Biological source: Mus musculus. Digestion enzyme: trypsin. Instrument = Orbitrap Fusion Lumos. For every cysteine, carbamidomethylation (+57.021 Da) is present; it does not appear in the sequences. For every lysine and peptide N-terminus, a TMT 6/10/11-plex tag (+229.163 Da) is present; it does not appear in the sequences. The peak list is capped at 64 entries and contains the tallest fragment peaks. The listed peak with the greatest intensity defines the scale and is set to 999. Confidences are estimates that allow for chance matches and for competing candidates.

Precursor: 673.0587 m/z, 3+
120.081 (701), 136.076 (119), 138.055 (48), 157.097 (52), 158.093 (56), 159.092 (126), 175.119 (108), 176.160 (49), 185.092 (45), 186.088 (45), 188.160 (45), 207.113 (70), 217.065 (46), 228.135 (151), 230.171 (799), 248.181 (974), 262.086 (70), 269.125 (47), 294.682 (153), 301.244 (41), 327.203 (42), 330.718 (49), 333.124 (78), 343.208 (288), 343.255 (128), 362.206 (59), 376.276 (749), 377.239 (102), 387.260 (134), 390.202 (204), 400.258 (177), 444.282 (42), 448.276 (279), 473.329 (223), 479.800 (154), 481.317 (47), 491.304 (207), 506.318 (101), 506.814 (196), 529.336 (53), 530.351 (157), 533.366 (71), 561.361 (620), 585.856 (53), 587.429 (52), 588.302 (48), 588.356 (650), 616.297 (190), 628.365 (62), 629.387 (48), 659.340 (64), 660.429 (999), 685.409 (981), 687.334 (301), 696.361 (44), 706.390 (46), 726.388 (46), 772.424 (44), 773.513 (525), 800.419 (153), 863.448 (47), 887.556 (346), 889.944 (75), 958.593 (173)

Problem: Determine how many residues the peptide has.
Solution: A total of 14 residues.

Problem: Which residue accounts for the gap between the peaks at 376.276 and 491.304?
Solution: The peaks are 115.028 apart, matching aspartate (D) with residue mass 115.027.

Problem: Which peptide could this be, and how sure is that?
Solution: FAIVLNAM[Oxidation]NLPPDK
How sure: 99%
Could also be: none found

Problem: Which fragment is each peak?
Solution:
660.429	b4
685.409	y4
230.171	tag ion
376.276	y1
120.081	imm. F
588.356	y3
561.361	b3
773.513	b5
887.556	b6
343.208	y4++
448.276	b2
491.304	y2
958.593	b7
294.682	y3++
228.135	internal-LN
377.239	b1
333.124	internal-NAM[Oxidation]
533.366	a3
262.086	internal-M[Oxidation]N
158.093	internal-NA-CO
186.088	internal-NA
327.203	internal-VLN